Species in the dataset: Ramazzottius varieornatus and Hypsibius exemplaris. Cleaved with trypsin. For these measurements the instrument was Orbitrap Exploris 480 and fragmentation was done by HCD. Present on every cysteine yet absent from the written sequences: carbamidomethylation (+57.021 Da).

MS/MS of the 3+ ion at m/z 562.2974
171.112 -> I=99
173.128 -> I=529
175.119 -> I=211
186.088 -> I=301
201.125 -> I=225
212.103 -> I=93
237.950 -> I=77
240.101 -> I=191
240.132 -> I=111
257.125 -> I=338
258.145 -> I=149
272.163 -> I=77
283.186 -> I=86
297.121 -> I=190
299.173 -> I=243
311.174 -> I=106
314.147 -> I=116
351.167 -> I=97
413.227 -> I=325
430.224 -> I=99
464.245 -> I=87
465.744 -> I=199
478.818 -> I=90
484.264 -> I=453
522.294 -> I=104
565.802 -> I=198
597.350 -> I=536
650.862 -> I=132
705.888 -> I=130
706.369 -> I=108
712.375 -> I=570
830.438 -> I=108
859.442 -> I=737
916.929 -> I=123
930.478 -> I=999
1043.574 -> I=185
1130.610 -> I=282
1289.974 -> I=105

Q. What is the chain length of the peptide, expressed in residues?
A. A total of 16 residues.

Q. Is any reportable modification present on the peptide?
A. No, there is none to report.

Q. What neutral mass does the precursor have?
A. 1683.870 Da = 3 × (m/z − 1.00728).

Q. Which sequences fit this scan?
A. AGQQGLSIAFDLATHR (prob. 99%)

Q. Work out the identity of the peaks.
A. 930.478 y8, 859.442 y7, 712.375 y6, 597.350 y5, 173.128 int. LS-CO, 484.264 y4, 257.125 b3, 413.227 y3, 186.088 int. GQ, 1130.610 y10, 299.173 y5++, 201.125 int. LS, 175.119 y1, 465.744 y8++, 565.802 y10++, 240.101 b3-NH3, 1043.574 y9, 258.145 int. GLS, 650.862 y12++, 705.888 y13-H2O++, 314.147 int. GQQ, 706.369 y13-NH3++, 522.294 y9++, 171.112 int. GL, 430.224 y7++, 272.163 int. SIA

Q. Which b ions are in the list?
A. b3.

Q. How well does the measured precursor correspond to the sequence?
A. Theoretical m/z 562.2970; mass error +0.7 ppm.

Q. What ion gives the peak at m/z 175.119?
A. The signal at m/z 175.119 is annotated y1: the last residue (R), charge 1+.